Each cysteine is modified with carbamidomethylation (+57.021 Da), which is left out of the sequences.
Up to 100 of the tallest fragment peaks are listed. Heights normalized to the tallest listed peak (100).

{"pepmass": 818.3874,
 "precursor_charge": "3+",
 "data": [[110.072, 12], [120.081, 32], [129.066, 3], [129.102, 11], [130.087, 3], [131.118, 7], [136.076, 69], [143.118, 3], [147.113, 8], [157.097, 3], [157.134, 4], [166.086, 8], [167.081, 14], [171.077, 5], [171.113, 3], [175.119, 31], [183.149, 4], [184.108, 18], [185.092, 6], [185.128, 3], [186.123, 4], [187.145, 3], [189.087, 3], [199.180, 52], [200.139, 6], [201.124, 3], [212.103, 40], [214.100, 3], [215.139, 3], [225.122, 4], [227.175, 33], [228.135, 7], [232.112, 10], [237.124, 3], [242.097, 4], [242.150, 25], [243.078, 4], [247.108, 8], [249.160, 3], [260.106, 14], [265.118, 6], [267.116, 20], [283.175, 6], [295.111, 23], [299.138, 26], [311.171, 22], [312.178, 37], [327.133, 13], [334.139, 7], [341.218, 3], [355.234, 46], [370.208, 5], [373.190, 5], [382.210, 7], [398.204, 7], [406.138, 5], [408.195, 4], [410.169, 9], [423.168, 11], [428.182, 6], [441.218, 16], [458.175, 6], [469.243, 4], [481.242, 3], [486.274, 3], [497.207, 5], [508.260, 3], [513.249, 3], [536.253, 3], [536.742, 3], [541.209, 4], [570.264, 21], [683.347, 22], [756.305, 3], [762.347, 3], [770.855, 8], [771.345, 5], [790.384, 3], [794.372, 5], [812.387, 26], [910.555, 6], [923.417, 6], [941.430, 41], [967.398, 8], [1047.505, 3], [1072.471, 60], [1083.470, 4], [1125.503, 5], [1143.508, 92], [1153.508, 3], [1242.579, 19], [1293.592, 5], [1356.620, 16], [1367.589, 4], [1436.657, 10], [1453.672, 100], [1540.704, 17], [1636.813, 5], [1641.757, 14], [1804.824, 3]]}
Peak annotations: 110.072 = H immonium | 136.076 = Y immonium | 143.118 = int(VA-CO) | 157.097 = int(SP-CO) | 167.081 = int(SP-H2O) | 171.077 = int(TS-H2O) | 171.113 = int(VA) | 175.119 = y1 | 184.108 = int(PN-CO) | 185.092 = int(SP) | 189.087 = int(TS) | 199.180 = a2 | 212.103 = int(PN) | 227.175 = b2 | 232.112 = int(QM-CO) | 237.124 = int(YT-CO) | 242.150 = int(LQ) | 247.108 = int(YT-H2O) | 260.106 = int(QM) | 265.118 = int(YT) | 267.116 = int(MY-CO) | 295.111 = int(MY) | 299.138 = int(YY-CO) | 311.171 = int(PNV) | 312.178 = y2 | 327.133 = int(YY) | 355.234 = b3 | 373.190 = int(LQM) | 382.210 = int(PNVA) | 398.204 = int(SPNV) | 410.169 = int(YYT-H2O) | 423.168 = int(QMY) | 428.182 = int(YYT) | 441.218 = y3 | 458.175 = int(MYY) | 469.243 = b4-NH3 | 486.274 = b4 | 513.249 = int(PNVAM) | 536.253 = int(LQMY) | 536.742 = y8²⁺ | 570.264 = y4 | 683.347 = y5 | 762.347 = y13-NH3²⁺ | 770.855 = y13²⁺ | 794.372 = y6-H2O | 923.417 = y7-H2O | 941.430 = y7 | 1072.471 = y8 | 1125.503 = y9-H2O | 1143.508 = y9 | 1242.579 = y10 | 1356.620 = y11 | 1436.657 = y12-NH3 | 1453.672 = y12 | 1540.704 = y13 | 1641.757 = b14 | 1804.824 = y15
Rank 1: ILQMYYTSPNVAMEELEEHR 99%
Modified residues: none; Elemental formula: C107H165N27O35S2; Monoisotopic mass: 2452.1403 Da; Precursor neutral mass: 2452.140 Da; Order taken from the database: Y6-T7

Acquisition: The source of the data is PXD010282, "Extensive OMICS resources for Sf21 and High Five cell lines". The study's record names Spodoptera frugiperda and Trichoplusia ni. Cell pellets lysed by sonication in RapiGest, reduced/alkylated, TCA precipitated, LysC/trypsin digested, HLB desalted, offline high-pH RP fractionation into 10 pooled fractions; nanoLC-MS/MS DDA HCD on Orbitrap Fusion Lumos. Experimental condition: strain: Sf21; material: cells; extract: tryptic peptides, high pH reversed-phase prefractionated; method: MaxQuant Andromeda peak list, HCD FTMS. The peptides result from digestion with trypsin. The software merged each recognised isotope cluster into one peak at charge 1.